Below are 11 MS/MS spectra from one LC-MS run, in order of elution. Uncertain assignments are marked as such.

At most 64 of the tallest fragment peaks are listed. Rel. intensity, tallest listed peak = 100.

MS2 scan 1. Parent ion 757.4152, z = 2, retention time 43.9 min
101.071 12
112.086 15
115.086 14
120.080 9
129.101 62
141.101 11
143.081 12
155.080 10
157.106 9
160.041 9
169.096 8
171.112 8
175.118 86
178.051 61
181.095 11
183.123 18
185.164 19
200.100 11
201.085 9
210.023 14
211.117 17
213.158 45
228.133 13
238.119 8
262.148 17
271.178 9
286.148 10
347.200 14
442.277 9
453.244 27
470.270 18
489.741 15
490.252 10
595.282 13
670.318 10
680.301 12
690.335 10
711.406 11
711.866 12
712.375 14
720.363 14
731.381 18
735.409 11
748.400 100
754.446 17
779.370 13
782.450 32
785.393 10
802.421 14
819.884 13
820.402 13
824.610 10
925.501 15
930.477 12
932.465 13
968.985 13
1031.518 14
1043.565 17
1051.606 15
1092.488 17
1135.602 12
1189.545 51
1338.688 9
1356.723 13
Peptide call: RALELQAPTVMQR as its M+1 isotope
Confidence: confident
Alternatives: nothing close
Modified residues: none | Molecular formula: C64H113N21O19S | Neutral mass: 1512.816 Da (M+1 peak)
Fragment annotation:
175.118: y1
731.381: y6
802.421: y7
930.477: y8
1043.565: y9
1356.723: y12
470.270: b4
711.406: b6
782.450: b7
157.106: y1-H2O
286.148: y2-NH3
785.393: y7-NH3
211.117: b2-NH3
453.244: b4-NH3
347.200: b6-H2O^2
442.277: a4
748.400: p-NH3^2
101.071: immonium Q
112.086: immonium R-NH3

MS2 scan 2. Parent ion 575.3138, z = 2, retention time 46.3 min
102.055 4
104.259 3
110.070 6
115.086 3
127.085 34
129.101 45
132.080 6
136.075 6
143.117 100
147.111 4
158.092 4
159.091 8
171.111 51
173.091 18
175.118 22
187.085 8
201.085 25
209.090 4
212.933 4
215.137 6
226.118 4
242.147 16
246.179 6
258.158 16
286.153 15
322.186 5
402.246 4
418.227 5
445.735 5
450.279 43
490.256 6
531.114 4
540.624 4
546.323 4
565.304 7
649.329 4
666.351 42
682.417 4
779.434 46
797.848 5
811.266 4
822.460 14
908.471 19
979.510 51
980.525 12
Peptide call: AVAELTDKFR
Confidence: confident
Alternatives: nothing close
Modified residues: none | Molecular formula: C51H84N14O16 | Mass error: -5.1 ppm | Neutral mass: 1148.613 Da
Fragment annotation:
175.118: y1
322.186: y2
450.279: y3
565.304: y4
666.351: y5
779.434: y6
908.471: y7
979.510: y8
490.256: y8^2
171.111: b2
242.147: b3
158.092: y1-NH3
649.329: y5-NH3
445.735: y7-H2O^2
143.117: a2
173.091: internal-AE-CO
201.085: internal-AE
215.137: internal-LT
102.055: immonium E

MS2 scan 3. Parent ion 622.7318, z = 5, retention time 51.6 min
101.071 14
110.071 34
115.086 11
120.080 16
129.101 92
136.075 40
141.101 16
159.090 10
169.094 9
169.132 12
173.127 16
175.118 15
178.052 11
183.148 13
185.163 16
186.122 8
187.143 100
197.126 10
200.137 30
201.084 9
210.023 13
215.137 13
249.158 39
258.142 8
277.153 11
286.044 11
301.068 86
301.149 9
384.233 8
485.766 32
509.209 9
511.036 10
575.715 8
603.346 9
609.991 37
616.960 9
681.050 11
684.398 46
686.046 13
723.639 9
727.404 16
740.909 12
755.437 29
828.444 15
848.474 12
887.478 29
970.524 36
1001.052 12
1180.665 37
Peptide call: TINRLETVDDGSITIDGKPLPAEGKELAR as its M+1 isotope
Confidence: probable
Alternatives: nothing close
Modified residues: none | Molecular formula: C133H226N38O47 | Neutral mass: 3108.623 Da (M+1 peak)
Fragment annotation:
175.118: y1
970.524: y9
485.766: y9^2
1180.665: y11
740.909: y14^2
603.346: y17^3
215.137: b2
727.404: b6
828.444: b7
197.126: b2-H2O
187.143: a2
258.142: internal-GSI
301.149: internal-DGK
384.233: internal-INR

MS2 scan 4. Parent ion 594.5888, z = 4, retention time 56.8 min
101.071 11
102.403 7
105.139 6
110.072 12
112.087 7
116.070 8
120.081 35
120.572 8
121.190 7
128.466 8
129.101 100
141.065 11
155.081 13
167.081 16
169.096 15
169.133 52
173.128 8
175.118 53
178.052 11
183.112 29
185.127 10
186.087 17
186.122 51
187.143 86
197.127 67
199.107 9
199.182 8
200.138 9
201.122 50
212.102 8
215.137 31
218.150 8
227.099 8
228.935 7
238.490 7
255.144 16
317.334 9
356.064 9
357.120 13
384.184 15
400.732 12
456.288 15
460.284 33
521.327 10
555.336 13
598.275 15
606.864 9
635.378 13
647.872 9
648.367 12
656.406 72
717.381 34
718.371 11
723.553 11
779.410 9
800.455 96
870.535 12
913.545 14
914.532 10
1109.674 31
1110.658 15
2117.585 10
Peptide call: LGKPGTQVDLAGGAPVLPKDLTAR as its M+1 isotope
Confidence: probable
Alternatives: nothing close
Modified residues: none | Molecular formula: C105H180N30O32 | Neutral mass: 2374.326 Da (M+1 peak)
Fragment annotation:
175.118: y1
460.284: y4
800.455: y7
400.732: y7^2
913.545: y8
1109.674: y10
555.336: y10^2
647.872: y13^2
101.071: immonium Q
112.087: immonium R-NH3

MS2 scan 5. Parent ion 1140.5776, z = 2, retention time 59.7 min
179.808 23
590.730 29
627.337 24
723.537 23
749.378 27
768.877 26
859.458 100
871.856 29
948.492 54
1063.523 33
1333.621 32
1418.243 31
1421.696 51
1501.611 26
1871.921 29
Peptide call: VIDRFLDELDDKATTAEATR as its M+1 isotope
Confidence: possible
Alternatives: nothing close
Neutral mass: 2279.141 Da (M+1 peak)
Fragment annotation:
749.378: y7
948.492: y9
1063.523: y10
859.458: b7

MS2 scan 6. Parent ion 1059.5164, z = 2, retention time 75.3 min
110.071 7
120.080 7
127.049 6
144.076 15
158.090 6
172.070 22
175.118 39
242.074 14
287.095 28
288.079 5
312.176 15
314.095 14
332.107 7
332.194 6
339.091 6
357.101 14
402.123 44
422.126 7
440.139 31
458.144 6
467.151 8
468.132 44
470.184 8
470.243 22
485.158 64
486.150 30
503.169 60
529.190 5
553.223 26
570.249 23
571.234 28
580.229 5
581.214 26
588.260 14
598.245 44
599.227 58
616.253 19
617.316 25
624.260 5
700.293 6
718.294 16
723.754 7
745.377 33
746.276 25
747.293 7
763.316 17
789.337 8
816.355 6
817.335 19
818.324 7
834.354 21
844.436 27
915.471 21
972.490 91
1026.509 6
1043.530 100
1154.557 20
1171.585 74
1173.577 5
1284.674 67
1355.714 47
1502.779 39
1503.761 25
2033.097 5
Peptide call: [Carbamidomethyl]-GGDDTLFALQAGAVQFGTHR
Confidence: likely
Alternatives: nothing close
Neutral mass: 2117.018 Da
Fragment annotation:
175.118: y1
312.176: y2
470.243: y4
617.316: y5
745.377: y6
844.436: y7
915.471: y8
972.490: y9
1043.530: y10
1171.585: y11
1284.674: y12
1355.714: y13
1502.779: y14
172.070: b2
287.095: b3
402.123: b4
503.169: b5
616.253: b6
763.316: b7
834.354: b8
158.090: y1-NH3
1026.509: y10-NH3
1154.557: y11-NH3
485.158: b5-H2O
598.245: b6-H2O
816.355: b8-H2O
144.076: a2
588.260: a6
288.079: internal-GDD
314.095: internal-DDT-H2O
332.107: internal-DDT
332.194: internal-LFA
110.071: immonium H
120.080: immonium F

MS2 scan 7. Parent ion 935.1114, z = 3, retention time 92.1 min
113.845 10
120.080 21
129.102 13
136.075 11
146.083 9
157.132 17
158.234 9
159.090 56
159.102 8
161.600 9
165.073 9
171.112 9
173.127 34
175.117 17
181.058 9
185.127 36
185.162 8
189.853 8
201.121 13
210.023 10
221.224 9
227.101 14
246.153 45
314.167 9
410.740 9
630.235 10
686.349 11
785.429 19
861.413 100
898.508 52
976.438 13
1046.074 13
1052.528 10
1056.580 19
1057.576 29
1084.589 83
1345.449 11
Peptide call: VARPDFVLWPEN[Deamidated]SSDIDPFANADAR
Confidence: likely
Alternatives: VARPDFVLWPENSSDIDPFANADAR as its M+1 isotope, unlikely
Deamidation and a 13C precursor both add about 1 Da.
Neutral mass: 2802.312 Da
Fragment annotation for the leading candidate:
175.117: y1
246.153: y2
861.413: y8
976.438: y9
171.112: b2
686.349: b6
785.429: b7
898.508: b8
1084.589: b9
227.101: internal-PE
120.080: immonium F
159.090: immonium W

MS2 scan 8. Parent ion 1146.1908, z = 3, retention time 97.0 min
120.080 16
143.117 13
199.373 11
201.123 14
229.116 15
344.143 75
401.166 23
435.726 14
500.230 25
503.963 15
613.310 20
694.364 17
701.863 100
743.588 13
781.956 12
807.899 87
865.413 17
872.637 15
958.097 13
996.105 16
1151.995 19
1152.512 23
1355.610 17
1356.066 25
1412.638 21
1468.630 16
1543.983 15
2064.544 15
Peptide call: IDDLGVLFEMAEEEDDPDTRAEAESELAAVR as its M+1 isotope
Confidence: probable
Alternatives: nothing close
Modified residues: none | Molecular formula: C144H227N37O58S | Neutral mass: 3435.551 Da (M+1 peak)
Fragment annotation:
701.863: y13^2
807.899: y15^2
865.413: y16^2
1151.995: y21^2
229.116: b2
344.143: b3
613.310: b6
201.123: a2
401.166: internal-DDLG
120.080: immonium F

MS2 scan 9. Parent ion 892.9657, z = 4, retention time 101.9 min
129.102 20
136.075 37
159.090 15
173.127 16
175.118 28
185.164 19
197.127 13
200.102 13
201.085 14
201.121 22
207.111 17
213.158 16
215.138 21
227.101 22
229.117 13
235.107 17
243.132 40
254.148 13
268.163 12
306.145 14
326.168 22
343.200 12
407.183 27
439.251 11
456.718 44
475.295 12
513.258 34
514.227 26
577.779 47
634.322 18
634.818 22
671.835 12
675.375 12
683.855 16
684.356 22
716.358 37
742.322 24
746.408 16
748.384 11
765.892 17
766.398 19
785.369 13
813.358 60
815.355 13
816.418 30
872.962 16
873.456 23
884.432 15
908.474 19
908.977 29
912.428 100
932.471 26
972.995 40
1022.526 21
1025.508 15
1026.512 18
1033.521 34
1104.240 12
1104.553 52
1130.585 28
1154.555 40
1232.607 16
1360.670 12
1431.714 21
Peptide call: no peptide assigned
Neutral mass: 3567.834 Da

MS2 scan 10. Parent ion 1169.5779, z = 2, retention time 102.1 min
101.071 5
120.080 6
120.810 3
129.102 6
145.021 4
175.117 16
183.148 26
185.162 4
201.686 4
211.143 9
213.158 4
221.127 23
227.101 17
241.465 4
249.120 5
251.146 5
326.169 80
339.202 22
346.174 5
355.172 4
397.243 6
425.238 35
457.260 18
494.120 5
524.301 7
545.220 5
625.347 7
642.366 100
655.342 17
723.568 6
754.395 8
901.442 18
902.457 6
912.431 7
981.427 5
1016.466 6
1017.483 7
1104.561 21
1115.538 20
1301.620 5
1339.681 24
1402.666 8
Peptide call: TFPIDVVYTWVDGSDPAWIR as its M+1 isotope
Confidence: probable
Alternatives: nothing close
Modified residues: none | Molecular formula: C111H157N25O31 | Neutral mass: 2337.141 Da (M+1 peak)
Fragment annotation:
175.117: y1
642.366: y5
901.442: y8
1016.466: y9
1115.538: y10
1301.620: y11
1402.666: y12
249.120: b2
346.174: b3
457.260: y3-NH3
625.347: y5-NH3
655.342: b6-H2O
754.395: b7-H2O
221.127: a2
183.148: internal-PI-CO
211.143: internal-PI
326.169: internal-PID
355.172: internal-PAW
425.238: internal-PIDV
524.301: internal-PIDVV
120.080: immonium F

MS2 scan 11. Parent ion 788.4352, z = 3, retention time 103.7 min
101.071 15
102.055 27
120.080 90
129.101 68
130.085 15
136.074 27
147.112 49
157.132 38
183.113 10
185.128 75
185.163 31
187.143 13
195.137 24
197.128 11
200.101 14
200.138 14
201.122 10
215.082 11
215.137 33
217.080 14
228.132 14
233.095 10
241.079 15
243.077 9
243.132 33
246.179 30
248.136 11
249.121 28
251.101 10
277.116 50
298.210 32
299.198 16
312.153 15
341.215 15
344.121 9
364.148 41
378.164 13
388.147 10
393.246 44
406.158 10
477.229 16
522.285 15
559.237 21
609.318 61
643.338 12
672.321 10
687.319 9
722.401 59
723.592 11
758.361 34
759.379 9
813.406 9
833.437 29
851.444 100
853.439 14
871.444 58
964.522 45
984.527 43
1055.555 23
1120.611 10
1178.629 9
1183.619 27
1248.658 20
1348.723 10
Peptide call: IALVQLVDYVEATFRPLSAEK as its M+1 isotope
Confidence: likely
Alternatives: nothing close
Neutral mass: 2362.284 Da (M+1 peak)
Fragment annotation:
147.112: y1
1248.658: y11
813.406: y14^2
185.128: b2
298.210: b3
129.101: y1-H2O
130.085: y1-NH3
157.132: a2
341.215: internal-LVQ
378.164: internal-VDY
477.229: internal-VDYV
101.071: immonium Q
102.055: immonium E
120.080: immonium F
136.074: immonium Y

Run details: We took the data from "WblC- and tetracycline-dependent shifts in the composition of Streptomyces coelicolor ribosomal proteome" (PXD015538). Sample from Streptomyces coelicolor A3(2). The study tests whether the antibiotic-responsive transcription factor WblC (WhiB7) changes the protein composition of ribosomes during tetracycline stress in Streptomyces coelicolor. 70S ribosome fractions from untreated wild type, tetracycline-treated wild type and tetracycline-treated ΔwblC cells were compared by label-free quantitative proteomics. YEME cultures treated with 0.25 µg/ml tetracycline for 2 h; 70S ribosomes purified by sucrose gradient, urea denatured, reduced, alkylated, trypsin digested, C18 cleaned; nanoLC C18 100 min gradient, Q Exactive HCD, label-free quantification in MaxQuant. Experimental condition: strain: A3(2); material: 70S ribosome fraction; genotype: wild type; treatment: untreated. enzyme=trypsin. MS instrument: Q Exactive | fragmentation: HCD.